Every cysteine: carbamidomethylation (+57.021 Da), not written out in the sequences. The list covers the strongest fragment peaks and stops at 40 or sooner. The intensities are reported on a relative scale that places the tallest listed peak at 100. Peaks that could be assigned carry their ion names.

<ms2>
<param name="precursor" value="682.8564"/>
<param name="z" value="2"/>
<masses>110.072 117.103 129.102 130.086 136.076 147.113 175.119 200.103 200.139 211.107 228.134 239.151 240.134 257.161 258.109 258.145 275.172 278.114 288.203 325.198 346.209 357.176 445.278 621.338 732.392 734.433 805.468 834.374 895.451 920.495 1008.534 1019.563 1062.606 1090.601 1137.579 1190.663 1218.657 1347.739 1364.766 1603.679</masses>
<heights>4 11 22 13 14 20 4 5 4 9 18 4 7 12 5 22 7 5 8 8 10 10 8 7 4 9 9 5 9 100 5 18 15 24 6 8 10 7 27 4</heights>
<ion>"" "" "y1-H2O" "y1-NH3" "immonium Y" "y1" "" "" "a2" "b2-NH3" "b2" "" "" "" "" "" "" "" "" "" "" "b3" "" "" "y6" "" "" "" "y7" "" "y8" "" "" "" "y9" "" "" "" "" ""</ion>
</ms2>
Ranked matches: {"VQEIYNLQETK": "99%"}
Elemental formula: C60H97N15O21 | Theoretical neutral mass: 1363.6983 Da | Bond coverage: 5 of 10 | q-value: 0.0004 | Precursor neutral mass: 1363.698 Da | Residues whose order the peaks leave open: V1-Q2, N6-T10

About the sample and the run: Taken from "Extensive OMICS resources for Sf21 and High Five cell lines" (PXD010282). The study's record names Spodoptera frugiperda and Trichoplusia ni. Conditions of this sample: strain: Sf21; material: cells; extract: tryptic peptides, high pH reversed-phase prefractionated; method: MaxQuant Andromeda peak list, HCD FTMS. The protein sample was treated with trypsin for digestion. The peak lists were processed by MaxQuant, which moves fragments of known charge to their 1+ m/z.